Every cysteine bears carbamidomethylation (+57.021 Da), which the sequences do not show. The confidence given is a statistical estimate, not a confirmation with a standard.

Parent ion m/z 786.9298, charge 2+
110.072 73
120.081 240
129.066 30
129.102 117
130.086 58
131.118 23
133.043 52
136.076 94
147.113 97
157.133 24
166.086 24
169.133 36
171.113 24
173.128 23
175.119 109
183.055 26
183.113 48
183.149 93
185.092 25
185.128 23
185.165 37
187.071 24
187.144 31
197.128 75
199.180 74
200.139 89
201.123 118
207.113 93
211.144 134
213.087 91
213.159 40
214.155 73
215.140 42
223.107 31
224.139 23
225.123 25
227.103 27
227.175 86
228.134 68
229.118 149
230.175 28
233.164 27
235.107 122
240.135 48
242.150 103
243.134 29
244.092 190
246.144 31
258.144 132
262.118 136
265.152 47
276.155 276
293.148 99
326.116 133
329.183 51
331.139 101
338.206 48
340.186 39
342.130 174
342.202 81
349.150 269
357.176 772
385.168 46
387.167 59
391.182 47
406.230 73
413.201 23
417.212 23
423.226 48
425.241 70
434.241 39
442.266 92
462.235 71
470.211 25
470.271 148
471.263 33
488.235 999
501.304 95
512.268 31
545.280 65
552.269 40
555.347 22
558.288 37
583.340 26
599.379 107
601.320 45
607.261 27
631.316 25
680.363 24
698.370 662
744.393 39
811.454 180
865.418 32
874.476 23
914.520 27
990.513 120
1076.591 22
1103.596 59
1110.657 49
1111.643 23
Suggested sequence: not identified

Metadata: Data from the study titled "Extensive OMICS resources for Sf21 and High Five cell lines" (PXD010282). Species in the dataset: Spodoptera frugiperda and Trichoplusia ni. The sample: strain: Sf21; material: cells; extract: tryptic peptides, high pH reversed-phase prefractionated; method: MaxQuant Andromeda peak list, HCD FTMS. Digestion of the proteins employed trypsin. The software merged each recognised isotope cluster into one peak at charge 1.